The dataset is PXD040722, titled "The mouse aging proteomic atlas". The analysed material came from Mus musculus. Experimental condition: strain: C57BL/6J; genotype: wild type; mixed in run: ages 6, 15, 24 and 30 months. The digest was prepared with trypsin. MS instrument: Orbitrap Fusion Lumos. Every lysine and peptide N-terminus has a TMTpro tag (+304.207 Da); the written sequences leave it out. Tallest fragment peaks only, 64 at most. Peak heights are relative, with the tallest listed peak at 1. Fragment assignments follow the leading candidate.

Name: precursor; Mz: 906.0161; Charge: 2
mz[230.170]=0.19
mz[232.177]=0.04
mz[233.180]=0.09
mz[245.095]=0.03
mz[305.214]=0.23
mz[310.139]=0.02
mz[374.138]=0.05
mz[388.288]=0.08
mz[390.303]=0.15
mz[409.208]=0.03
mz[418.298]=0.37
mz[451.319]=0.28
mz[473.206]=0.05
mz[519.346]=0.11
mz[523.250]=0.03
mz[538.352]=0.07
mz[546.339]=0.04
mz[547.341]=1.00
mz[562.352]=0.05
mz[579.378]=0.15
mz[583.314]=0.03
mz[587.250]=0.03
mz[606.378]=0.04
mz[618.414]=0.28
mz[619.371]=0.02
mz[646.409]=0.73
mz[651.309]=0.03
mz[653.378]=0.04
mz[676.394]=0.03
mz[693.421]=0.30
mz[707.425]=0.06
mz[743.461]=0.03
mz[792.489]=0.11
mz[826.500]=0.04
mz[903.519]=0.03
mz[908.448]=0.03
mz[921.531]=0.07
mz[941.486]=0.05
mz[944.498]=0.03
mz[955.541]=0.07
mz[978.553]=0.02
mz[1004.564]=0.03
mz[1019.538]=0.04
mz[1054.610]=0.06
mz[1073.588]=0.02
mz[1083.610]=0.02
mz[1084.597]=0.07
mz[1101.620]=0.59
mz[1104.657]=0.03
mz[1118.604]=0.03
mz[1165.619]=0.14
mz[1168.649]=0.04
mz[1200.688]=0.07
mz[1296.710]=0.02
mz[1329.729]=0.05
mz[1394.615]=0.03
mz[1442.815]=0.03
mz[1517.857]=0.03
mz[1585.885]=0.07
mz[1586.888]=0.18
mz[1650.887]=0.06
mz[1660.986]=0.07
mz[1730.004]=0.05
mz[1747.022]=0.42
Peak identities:
* 451.319 = y1 +K
* 579.378 = y2 +Q
* 693.421 = y3 +N
* 792.489 = y4 +V
* 921.531 = y5 +E
* 1165.619 = y7 +PM[Oxidation]
* 583.314 = y7²⁺
* 418.298 = b1 +L
* 547.341 = b2 +E
* 646.409 = b3 +V
* 743.461 = b4 +P
* 1019.538 = b6 +M[Oxidation]E
* 1118.604 = b7 +V
* 562.352 = y2-NH3
* 676.394 = y3-NH3
* 903.519 = y5-H2O
* 1004.564 = y6-CH4SO
* 1101.620 = y7-CH4SO
* 1200.688 = y8-CH4SO
* 1329.729 = y9-CH4SO
* 826.500 = b5-CH4SO
* 955.541 = b6-CH4SO
* 1054.610 = b7-CH4SO
* 1168.649 = b8-CH4SO
* 1296.710 = b9-CH4SO
* 390.303 = a1
* 519.346 = a2
* 618.414 = a3
* 245.095 = int. PM[Oxidation]
* 374.138 = int. PM[Oxidation]E
* 473.206 = int. EVPM[Oxidation]
* 587.250 = int. PM[Oxidation]EVN
* 305.214 = tag ion
Rank 1: LEVPM[Oxidation]EVNQK
P(correct): 0.99
Mods: oxidation on M5; Formula: C67[13C]14H137N15[15N]4O24S; Monoisotopic mass: 1810.0156 Da; Intensity explained: 72%; Bonds covered: 9 of 9; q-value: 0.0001; Protein match: Basal cell adhesion molecule (Bcam, Q9R069); Position in protein: 185-194; Species: Mus musculus; Precursor neutral mass: 1810.018 Da; Residues the ladder does not order: none